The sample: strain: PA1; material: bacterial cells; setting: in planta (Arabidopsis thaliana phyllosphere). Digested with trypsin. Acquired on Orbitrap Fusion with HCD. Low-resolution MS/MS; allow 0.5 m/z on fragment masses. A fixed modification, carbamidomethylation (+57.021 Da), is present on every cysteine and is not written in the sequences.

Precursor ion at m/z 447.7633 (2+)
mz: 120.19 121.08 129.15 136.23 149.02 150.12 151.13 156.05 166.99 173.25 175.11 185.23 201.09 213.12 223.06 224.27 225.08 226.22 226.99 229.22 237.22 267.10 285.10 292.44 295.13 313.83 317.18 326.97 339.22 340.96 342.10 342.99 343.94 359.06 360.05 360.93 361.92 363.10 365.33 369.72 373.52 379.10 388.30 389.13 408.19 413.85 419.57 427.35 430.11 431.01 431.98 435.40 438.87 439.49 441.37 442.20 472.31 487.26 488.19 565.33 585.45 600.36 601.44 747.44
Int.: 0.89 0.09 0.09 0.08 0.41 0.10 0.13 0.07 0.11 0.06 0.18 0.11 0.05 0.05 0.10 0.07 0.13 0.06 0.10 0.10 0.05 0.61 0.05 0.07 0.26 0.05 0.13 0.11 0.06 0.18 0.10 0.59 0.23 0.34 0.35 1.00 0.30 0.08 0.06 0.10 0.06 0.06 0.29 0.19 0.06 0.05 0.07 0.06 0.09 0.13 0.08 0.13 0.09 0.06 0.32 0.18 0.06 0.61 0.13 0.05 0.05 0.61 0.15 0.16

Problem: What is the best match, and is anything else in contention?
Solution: FFLVAAAR
P(correct): 99%

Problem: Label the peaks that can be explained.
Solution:
ion	m/z
y1	175.11
a2	267.10
b2	295.13
y3	317.18
y4	388.30
b3	408.19
parent-H2O^2	438.87
y5	487.26
y5 iso1	488.19
y6	600.36
y6 iso1	601.44
y7	747.44

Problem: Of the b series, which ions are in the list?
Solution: b2 and b3.

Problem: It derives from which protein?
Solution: Spore protein YkvP/CgeB glycosyl transferase-like domain-containing protein (BK022_21110, A0A1S1P1P6), residues 205 to 212.

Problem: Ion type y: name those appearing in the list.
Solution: y1, y3, y4, y5, y6 and y7.